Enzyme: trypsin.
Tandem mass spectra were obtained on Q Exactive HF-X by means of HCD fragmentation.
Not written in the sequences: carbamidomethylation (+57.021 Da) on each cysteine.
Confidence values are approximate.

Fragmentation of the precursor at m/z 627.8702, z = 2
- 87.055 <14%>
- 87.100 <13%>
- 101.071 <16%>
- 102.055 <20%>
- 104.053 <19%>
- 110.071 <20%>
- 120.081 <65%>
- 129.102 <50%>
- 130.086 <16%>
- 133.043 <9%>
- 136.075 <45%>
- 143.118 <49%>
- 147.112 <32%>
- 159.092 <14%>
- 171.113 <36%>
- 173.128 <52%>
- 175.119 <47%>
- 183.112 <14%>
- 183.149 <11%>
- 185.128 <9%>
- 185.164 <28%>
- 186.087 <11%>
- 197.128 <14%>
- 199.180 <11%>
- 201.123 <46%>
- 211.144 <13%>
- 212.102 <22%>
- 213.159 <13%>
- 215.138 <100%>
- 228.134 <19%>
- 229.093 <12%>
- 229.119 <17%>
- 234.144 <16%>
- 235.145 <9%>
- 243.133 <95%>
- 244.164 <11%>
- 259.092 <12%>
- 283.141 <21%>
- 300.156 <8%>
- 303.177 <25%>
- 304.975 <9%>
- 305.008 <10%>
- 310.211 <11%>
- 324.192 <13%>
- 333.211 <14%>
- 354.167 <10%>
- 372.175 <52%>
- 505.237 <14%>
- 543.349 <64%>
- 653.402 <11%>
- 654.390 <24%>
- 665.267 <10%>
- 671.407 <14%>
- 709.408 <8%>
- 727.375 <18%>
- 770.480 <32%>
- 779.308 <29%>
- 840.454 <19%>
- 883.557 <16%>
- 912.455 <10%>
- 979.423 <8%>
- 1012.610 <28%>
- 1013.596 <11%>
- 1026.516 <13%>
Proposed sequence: unidentified
Observed mass: 1253.726 Da